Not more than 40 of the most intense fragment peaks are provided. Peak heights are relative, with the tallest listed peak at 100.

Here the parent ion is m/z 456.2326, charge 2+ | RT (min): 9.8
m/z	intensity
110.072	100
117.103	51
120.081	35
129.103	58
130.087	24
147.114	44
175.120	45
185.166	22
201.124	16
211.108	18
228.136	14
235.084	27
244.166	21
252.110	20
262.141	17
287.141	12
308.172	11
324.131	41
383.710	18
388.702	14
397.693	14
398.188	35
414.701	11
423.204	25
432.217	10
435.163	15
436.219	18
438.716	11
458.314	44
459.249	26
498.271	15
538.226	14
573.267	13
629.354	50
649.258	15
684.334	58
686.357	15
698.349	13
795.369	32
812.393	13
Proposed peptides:
1. VQGEHVDK (high, 99%)
Molecular formula: C38H62N12O14; Matched intensity: 48%; Cleavages seen: 5 of 7; Order not shown by the fragments: G3-E4, H5-V6
What each peak is:
H immonium 110.072
y1-H2O 129.103
y1-NH3 130.087
y1 147.114
b2-NH3 211.108
b2 228.136
y2 262.141
internal GEH 324.131
y7-H2O++ 397.693
y7-NH3++ 398.188
internal GEHV 423.204
y4 498.271
y6 684.334
y7-NH3 795.369
y7 812.393

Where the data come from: The sample was digested using trypsin. Peptide fragmentation: HCD.